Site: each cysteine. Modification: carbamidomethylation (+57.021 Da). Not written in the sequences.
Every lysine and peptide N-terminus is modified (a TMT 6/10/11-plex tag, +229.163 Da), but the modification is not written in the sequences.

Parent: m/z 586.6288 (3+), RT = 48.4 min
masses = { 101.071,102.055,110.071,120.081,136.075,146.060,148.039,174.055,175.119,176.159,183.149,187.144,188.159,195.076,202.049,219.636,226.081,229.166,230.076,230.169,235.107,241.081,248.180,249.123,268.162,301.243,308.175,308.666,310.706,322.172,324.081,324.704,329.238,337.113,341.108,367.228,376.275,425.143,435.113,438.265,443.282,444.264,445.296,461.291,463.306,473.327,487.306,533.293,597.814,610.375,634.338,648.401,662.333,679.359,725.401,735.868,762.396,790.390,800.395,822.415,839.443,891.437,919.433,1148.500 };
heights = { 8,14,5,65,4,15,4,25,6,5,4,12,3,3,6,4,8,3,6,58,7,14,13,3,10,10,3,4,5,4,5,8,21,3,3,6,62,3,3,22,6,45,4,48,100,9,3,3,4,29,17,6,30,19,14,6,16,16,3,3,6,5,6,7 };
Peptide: VDW[Dioxidation]QENDFSK
Chance of being right: 90%
Calculated mass: 1756.8674 Da; Matched intensity: 63%; Protein: Acetyl-CoA carboxylase 1 (Acaca, Q5SWU9); Neutral mass: 1756.865 Da; Stretches of unproven order: none
Peak annotations:
101.071  imm(Q)
102.055  imm(E)
120.081  imm(F)
230.076  int(ND)
230.169  tag ion
235.107  int(FS)
301.243  a1
329.238  b1
376.275  y1
444.264  b2
445.296  y2-H2O
463.306  y2
610.375  y3
634.338  a3
662.333  b3
725.401  y4
762.396  a4
790.390  b4
822.415  y5-NH3
839.443  y5
891.437  a5
919.433  b5
1148.500  b7

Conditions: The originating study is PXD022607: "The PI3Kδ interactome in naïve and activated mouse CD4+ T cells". Derived from Mus musculus. Conditions of this sample: material: CD4+ T cell blasts; extract: streptavidin affinity purification; mixed: p110δ-AviTag vs control pull-down, unstimulated vs TCR-stimulated. Proteins were cut into peptides with trypsin. These are HCD spectra acquired on Q Exactive Plus.